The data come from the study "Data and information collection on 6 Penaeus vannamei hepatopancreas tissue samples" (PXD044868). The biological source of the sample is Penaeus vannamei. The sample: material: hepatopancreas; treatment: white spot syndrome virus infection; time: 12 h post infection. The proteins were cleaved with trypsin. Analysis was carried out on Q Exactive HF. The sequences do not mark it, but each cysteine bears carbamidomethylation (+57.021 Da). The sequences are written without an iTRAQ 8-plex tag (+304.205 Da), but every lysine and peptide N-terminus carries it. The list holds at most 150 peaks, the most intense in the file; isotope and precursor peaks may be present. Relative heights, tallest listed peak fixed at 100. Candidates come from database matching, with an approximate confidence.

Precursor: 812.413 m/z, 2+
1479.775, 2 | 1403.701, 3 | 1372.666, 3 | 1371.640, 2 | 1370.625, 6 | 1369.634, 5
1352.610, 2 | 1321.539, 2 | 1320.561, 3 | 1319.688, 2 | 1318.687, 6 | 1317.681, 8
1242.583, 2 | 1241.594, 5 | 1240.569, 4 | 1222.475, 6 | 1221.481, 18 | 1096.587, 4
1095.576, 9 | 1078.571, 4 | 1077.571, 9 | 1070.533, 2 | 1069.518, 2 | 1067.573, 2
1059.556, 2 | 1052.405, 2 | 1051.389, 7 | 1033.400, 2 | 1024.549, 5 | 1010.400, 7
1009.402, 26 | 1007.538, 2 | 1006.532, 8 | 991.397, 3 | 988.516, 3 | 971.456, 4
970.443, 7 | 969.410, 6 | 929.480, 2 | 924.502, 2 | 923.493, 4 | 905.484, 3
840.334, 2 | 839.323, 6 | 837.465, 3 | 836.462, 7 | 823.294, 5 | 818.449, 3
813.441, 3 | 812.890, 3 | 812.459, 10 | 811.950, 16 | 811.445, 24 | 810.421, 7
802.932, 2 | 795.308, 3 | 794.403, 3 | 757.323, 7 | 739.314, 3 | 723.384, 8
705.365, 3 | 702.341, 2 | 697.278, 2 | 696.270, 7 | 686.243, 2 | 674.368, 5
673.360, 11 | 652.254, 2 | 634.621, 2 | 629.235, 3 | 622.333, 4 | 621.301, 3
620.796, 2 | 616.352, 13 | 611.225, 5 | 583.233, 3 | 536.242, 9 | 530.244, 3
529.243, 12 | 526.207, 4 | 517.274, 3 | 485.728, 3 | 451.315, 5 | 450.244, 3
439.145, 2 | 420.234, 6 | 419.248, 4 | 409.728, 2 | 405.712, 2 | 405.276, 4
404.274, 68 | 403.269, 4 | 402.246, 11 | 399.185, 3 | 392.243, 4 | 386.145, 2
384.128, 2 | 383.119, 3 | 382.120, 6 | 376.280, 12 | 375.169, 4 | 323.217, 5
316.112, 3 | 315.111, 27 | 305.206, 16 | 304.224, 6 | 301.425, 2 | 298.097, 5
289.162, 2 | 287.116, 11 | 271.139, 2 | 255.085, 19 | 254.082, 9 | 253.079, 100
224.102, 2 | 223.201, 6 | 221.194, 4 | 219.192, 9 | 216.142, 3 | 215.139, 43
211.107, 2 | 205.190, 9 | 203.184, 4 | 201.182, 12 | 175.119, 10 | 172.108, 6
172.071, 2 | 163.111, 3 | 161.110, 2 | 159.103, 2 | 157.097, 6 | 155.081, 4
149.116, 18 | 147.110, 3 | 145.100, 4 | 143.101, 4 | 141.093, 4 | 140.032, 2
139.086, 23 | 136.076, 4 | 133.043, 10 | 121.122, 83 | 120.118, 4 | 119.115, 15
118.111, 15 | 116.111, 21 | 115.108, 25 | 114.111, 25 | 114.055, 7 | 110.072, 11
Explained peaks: 215.139 is y2, 375.169 is y3, 529.243 is y5, 392.243 is b1, 622.333 is b3, 723.384 is b4, 836.462 is b5, 923.493 is b6, 1024.549 is b7, 1095.576 is b8, 705.365 is b4-H2O, 818.449 is b5-H2O, 905.484 is b6-H2O, 1006.532 is b7-H2O, 1077.571 is b8-H2O, 133.043 is immonium C(cam), 114.111 is reporter, 115.108 is reporter, 116.111 is reporter, 118.111 is reporter, 119.115 is reporter, 120.118 is reporter, 121.122 is reporter, 216.142 is y2 13C, 530.244 is y5 13C, 837.465 is b5 13C, 924.502 is b6 13C, 1007.538 is b7-H2O 13C, 1078.571 is b8-H2O 13C, 1096.587 is b8 13C
Proposed peptide: STETLSTAPGCPV
Conf.: 0.99
Modifications: only the fixed ones | Protein's organism: Penaeus vannamei